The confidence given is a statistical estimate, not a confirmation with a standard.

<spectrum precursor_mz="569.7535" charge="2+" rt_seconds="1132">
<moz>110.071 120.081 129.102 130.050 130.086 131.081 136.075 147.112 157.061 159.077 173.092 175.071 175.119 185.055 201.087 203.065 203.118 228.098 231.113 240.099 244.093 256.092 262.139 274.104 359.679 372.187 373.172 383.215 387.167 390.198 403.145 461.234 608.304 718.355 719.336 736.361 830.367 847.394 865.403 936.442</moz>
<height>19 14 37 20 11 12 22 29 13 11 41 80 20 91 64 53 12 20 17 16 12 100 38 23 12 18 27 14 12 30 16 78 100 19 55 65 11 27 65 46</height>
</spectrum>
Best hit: DSAEQFAQDK
Estimated probability: 0.99
Mods: none | Elemental formula: C47H71N13O20 | Calculated monoisotopic mass: 1137.4938 Da | Matched intensity: 86% | Bonds covered: 8 of 9 | Observed mass: 1137.492 Da
Marked peaks:
y5	608.30
b3-H2O	256.09
b2-H2O	185.06
a2	175.07
y4	461.23
y7	865.40
y6	736.36
int. AE	201.09
y6-NH3	719.34
b2	203.07
y8	936.44
int. AE-CO	173.09
y2	262.14
y1-H2O	129.10
y3	390.20
y1	147.11
y7-H2O	847.39
y3-NH3	373.17
b3	274.10
y6-H2O	718.36
y3-H2O	372.19
b4	403.15
Imm-F	120.08
int. QD	244.09
y6-H2O²⁺	359.68
int. SA-CO	131.08
y1-NH3	130.09
int. SA	159.08

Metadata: Protease: trypsin. Fragmentation by HCD; spectra measured on Orbitrap Exploris 480.